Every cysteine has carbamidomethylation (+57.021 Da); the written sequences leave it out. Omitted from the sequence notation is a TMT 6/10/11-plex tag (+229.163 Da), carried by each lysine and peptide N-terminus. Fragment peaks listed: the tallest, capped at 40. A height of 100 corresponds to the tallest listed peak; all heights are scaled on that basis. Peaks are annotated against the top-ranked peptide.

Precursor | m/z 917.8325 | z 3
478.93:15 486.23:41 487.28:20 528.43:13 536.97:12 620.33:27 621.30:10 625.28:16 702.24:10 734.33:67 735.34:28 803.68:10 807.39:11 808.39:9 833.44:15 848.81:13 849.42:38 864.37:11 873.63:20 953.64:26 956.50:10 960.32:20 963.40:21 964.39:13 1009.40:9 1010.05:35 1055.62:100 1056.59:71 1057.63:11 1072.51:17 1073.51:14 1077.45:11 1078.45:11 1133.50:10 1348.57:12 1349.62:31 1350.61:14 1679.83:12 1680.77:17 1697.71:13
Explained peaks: 620.33 -> y3 +PM(ox)K, 734.33 -> y4 +N, 833.44 -> y5 +V, 1072.51 -> y8 +PAA, 536.97 -> y8^2+, 1349.62 -> y10 +YN, 849.42 -> y13^2+ +PSY, 956.50 -> b8, 478.93 -> b8^2+, 1055.62 -> b9 +V, 528.43 -> b9^2+, 702.24 -> b12^2+ +PSY, 1679.83 -> b14 +YN, 960.32 -> b17^2+ +PAA, 1009.40 -> b18^2+ +V, 621.30 -> y3 isotope, 735.34 -> y4 isotope, 1056.59 -> b9 isotope, 1073.51 -> y8 isotope, 1350.61 -> y10 isotope
First choice: ALAETGIAVPSYYNPAAVNPM(ox)K
Confidence in the match: probable, 90%
PTMs: oxidation on M21
Chemical formula: C119[13C]8H201N27[15N]2O36S
Explained intensity: 62%
Backbone bonds with an ion: 7 of 21
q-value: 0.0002
From protein: Arginine/serine-rich coiled-coil protein 2 (RSRC2, Q7L4I2)
Taxon: Homo sapiens
Neutral mass: 2750.476 Da

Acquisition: Sample: Homo sapiens. Recorded for this sample: run type: fraction series; strain: Jurkat; material: cells; health: T-cell acute lymphoblastic leukemia cell line; time: 4 hours; tmt channels: vehicle (DMSO) x3, ALV1 1 µM, ALV2 1 µM; fraction: 4. Enzymatic digestion was performed using trypsin. Instrument = Orbitrap Fusion Lumos; fragmentation = CID. Fragment tolerance: 0.5 m/z.